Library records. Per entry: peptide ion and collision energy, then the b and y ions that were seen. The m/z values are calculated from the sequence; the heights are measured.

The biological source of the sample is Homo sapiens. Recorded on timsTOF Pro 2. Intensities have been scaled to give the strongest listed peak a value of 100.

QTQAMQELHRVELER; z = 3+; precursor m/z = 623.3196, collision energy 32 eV
230.114 13 b2
358.172 23 b3
401.233 75 y6++
417.246 13 y3
429.209 25 b4
469.762 20 y7++
526.304 29 y8++
546.288 6 y4
590.825 36 y9++
612.301 49 b10++
645.357 7 y5
654.855 100 y10++
720.375 80 y11++
755.893 36 y12++
819.923 27 y13++
870.447 12 y14++

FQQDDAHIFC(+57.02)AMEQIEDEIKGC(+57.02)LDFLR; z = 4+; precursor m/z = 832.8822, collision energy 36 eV
276.134 80 b2
288.203 32 y2
421.675 99 b7++
435.271 38 y3
478.217 100 b8++
504.768 82 y8++
625.832 30 y10++
631.767 99 b10++
667.285 92 b11++
705.284 47 b6
747.867 58 y12++
868.438 70 y14++
880.435 14 y7
955.427 63 b8
998.479 57 y16++
1008.530 35 y8
1102.495 13 b9
1114.013 43 y18++
1187.547 58 y19++
1244.089 32 y20++
1333.570 13 b22++

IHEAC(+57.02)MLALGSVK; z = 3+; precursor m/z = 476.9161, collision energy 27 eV
333.213 37 y3
380.193 21 b3
390.235 43 y4
451.230 23 b4
503.319 72 y5
520.257 12 b9++
574.356 70 y6
592.284 29 b11++
611.261 100 b5
687.440 54 y7
742.301 10 b6
818.480 44 y8
855.385 11 b7

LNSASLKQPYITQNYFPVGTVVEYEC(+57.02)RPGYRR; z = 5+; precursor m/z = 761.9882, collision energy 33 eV
228.134 17 b2
315.166 17 b3
470.267 30 b9++
473.235 43 b5
482.748 30 y7++
494.283 18 y3
551.798 47 b10++
608.340 54 b11++
628.801 23 y9++
658.864 33 b12++
693.323 16 y10++
714.414 15 b7
742.857 100 y11++
779.915 15 b14++
792.391 15 y12++
842.473 24 b8
842.915 10 y13++
861.446 15 b15++
871.426 15 y14++
920.960 49 y15++
969.486 35 y16++
1043.020 13 y17++
1102.589 20 b10
1124.552 18 y18++
1215.673 28 b11
1245.603 6 y20++

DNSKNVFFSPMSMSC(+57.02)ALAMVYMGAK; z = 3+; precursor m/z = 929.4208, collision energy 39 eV
275.171 81 y3
406.212 42 y4
476.730 59 b8++
569.275 53 y5
658.315 17 b6
668.344 19 y6
760.342 39 y14++
799.384 76 y7
870.421 47 y8
952.452 86 b8
983.505 19 y9
991.439 100 y18++
1039.484 71 b9
1054.542 44 y10
1214.573 19 y11
1267.578 20 b11
1485.650 20 b13

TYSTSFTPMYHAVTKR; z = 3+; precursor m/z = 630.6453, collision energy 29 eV
265.118 8 b2
404.262 18 y3
503.269 34 y8++
503.330 17 y4
540.230 49 b5
551.795 100 y9++
574.367 15 y5
602.319 23 y10++
675.853 34 y11++
711.426 32 y6
719.369 55 y12++
769.893 39 y13++
813.409 56 y14++
874.489 26 y7
885.399 7 b8
1102.583 25 y9
1203.630 32 y10

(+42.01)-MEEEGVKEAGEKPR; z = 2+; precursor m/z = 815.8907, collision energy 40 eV
303.101 51 b2
432.144 53 b3
618.208 100 b5
657.368 17 y6
914.505 44 y8
1070.595 13 y10
1231.515 13 b11

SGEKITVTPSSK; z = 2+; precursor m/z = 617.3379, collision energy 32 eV
321.177 31 y3
418.230 78 y4
515.282 28 b5
519.277 97 y5
616.330 76 b6
618.346 100 y6
715.398 60 b7
719.393 49 y7
816.446 90 b8
832.477 65 y8
960.572 29 y9
1000.531 19 b10

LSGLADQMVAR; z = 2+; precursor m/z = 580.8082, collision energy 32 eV
246.156 41 y2
258.145 26 b3
345.224 69 y3
371.229 41 b4
476.265 77 y4
604.324 100 y5
685.352 41 b7
719.350 13 y6
790.388 92 y7
903.472 44 y8
960.493 13 y9
1047.525 33 y10

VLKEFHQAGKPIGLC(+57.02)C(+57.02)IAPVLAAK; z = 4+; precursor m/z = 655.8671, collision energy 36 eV
218.150 41 y2
289.187 20 y3
341.255 19 b3
391.760 8 y8++
402.271 45 y4
441.745 17 b7++
470.297 35 b4
477.264 35 b8++
501.340 68 y5
551.791 59 y10++
569.822 23 b10++
598.392 100 y6
617.366 21 b5
669.429 86 y7
674.890 55 b12++
703.401 55 b13++
754.425 10 b6
782.513 9 y8
839.958 60 b15++
919.974 23 b16++
942.544 10 y9
953.520 50 b8
1012.034 9 b18++
1102.575 20 y10
1138.637 8 b10
1272.680 11 y12

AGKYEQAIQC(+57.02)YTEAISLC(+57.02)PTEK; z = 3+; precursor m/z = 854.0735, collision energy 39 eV
276.155 62 y2
374.189 54 y6++
474.247 29 y8++
474.256 52 y4
495.256 65 b9++
549.267 84 b5
574.287 36 y10++
575.271 27 b10++
634.286 48 y5
677.325 37 b6
707.327 31 b12++
747.371 60 y6
748.362 59 b7
771.848 28 b13++
786.358 36 y13++
807.367 18 b14++
834.403 100 y7
861.446 18 b8
947.487 76 y8
989.505 7 b9
1018.524 20 y9
1147.566 15 y10
1149.536 31 b10
1248.614 7 y11
1312.599 39 b11
1411.677 7 y12
1542.689 27 b13
1571.708 14 y13
1613.726 14 b14

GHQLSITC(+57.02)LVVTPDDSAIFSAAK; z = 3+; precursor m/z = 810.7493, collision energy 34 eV
218.150 96 y2
289.187 36 y3
455.237 34 y9++
505.758 50 b9++
523.287 26 y5
555.292 100 b10++
561.277 46 y11++
604.826 32 b11++
611.801 10 y12++
636.346 21 b6
636.372 59 y6
655.350 60 b12++
897.425 21 b8
909.468 31 y9
1010.509 11 b9
1109.577 32 b10
1121.547 38 y11
1208.646 31 b11
1222.595 29 y12
1309.693 39 b12

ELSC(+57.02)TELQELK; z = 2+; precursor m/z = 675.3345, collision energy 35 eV
330.166 9 b3
389.239 24 y3
490.197 25 b4
517.298 65 y4
591.244 34 b5
630.382 10 y5
759.425 35 y6
860.472 36 y7
1020.503 100 y8
1107.535 63 y9